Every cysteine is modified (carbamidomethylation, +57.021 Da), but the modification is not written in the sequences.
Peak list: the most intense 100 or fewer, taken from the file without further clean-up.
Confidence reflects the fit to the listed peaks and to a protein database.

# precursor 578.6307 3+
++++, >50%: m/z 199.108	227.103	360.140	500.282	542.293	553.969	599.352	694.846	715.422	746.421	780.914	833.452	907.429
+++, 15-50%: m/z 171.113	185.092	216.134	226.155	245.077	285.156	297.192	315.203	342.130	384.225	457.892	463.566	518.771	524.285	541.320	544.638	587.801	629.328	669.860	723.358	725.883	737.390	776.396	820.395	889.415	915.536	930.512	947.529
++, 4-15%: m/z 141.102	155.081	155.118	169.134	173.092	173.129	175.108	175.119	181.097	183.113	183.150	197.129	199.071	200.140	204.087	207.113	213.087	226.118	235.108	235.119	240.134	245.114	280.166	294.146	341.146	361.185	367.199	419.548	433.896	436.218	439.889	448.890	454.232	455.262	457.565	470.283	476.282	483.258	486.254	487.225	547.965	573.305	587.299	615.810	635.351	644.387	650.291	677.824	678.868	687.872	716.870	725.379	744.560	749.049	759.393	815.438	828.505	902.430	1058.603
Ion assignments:
- y3 +PED, 360.140
- b2 +SK, 216.134
- b3 +V, 315.203
- b5 +NA, 500.282
- b6 +V, 599.352
- b7 +F, 746.421
- b8 +S, 833.452
- b9 +P, 930.512
- b10 +K, 1058.603
- b14++, 687.872
- y2-H2O, 245.077
- y3-H2O, 342.130
- b2-NH3, 199.108
- b3-H2O, 297.192
- b5-NH3, 483.258
- b8-H2O, 815.438
- b13-H2O++, 635.351
- b14-H2O++, 678.868
- internal VNA, 285.156
- internal VNAV, 384.225
- internal PKAAS, 455.262
- internal PKAASS, 542.293
Putative peptide: SKVNAVFSPKAASSPED (firm, 99%)
Elemental formula: C75H120N20O27
Calculated mass: 1732.8632 Da
Protein's organism: Mus musculus

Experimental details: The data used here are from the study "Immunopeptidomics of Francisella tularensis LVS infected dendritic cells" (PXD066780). The study identifies MHC class II peptides from Francisella tularensis presented by mouse bone marrow-derived dendritic cells infected with the LVS strain or its dsbA deletion mutant, with lipopolysaccharide-stimulated uninfected cells as controls. It also compares the proteomes of in vitro cultured LVS and LVS dsbA mutant bacteria by label-free quantitation. The peptides went into the measurement without being digested by a protease. Mass spectrometer: Q Exactive.